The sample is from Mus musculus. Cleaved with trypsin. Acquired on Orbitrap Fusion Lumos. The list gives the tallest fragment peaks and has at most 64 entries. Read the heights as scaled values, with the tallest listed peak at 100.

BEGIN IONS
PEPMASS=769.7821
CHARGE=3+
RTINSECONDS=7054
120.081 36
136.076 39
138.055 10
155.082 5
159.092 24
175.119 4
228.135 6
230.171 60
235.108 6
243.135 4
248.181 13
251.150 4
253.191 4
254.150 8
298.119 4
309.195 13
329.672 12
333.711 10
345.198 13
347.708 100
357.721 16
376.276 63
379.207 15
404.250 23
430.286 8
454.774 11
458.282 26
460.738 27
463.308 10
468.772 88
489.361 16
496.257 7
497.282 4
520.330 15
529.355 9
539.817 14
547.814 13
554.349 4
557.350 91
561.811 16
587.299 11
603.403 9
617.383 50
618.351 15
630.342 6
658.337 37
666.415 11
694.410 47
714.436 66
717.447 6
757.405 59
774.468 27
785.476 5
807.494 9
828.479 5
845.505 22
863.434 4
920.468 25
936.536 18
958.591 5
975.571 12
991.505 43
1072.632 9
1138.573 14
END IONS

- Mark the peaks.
  immonium W 159.092; int LN 228.135; cleaved tag 230.171; int LE 243.135; int HL 251.150; b1 345.198; b4²⁺ 347.708; y1 376.276; b5²⁺ 404.250; a2 430.286; b2 458.282; b6²⁺ 468.772; y2 489.361; a3 529.355; b3 557.350; b7²⁺ 561.811; y3 603.403; b8²⁺ 618.351; a4 666.415; b4 694.410; y4 717.447; y5 774.468; b5 807.494; y6-NH3 828.479; y6 845.505; b6 936.536; y7 958.591; y8 1072.632

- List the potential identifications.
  {"(tmt)-DLVHLEWLNLAGNNLK(tmt)": "confident"}

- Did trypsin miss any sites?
  Zero.

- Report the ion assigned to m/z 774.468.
  The ion y5 gives the peak at m/z 774.468; it corresponds to the last 5 residues (GNNLK), charge 1+.

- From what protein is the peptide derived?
  Centrosomal protein of 97 kDa (Cep97, Q9CZ62), residues 100 to 115.